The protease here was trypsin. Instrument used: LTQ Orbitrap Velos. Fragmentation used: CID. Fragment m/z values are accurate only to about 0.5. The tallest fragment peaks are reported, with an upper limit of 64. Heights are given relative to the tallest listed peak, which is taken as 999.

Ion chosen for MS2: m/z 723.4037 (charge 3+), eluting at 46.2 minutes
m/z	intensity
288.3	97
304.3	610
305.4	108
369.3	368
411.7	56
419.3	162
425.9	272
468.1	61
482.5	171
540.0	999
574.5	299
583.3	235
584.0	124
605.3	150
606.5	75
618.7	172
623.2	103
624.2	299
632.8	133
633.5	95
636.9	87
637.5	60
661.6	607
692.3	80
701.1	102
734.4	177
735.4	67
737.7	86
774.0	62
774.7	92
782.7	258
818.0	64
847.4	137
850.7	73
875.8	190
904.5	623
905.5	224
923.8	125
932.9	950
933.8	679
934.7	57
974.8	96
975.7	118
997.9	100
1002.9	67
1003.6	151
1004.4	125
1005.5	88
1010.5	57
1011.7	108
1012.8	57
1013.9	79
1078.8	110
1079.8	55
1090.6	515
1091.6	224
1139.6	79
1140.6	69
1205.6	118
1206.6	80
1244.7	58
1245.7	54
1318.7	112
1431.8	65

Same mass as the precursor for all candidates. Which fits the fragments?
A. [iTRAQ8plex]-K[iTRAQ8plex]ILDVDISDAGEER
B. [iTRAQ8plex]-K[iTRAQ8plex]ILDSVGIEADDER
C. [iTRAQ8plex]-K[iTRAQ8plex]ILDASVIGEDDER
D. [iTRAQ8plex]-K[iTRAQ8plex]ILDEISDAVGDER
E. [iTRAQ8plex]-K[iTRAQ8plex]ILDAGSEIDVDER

B = [iTRAQ8plex]-K[iTRAQ8plex]ILDSVGIEADDER.

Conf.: confident, 99%
Fragment ions: y2 (304.3) | b1^2 (369.3) | y3 (419.3) | b2^2 (425.9) | b3^2 (482.5) | b4^2 (540.0) | y5 (605.3) | b7^2 (661.6) | y6 (734.4) | y6 M+1 (735.4) | b1 (737.7) | b9^2 (782.7) | b10^2 (818.0) | y7 (847.4) | b2 (850.7) | b11^2 (875.8) | y8 (904.5) | y8 M+1 (905.5) | b12^2 (932.9) | b13^2 (997.9) | y9 (1003.6) | b4 (1078.8) | b4 M+1 (1079.8) | y10 (1090.6) | y10 M+1 (1091.6) | y11 (1205.6) | y11 M+1 (1206.6) | y12 (1318.7) | y13 (1431.8)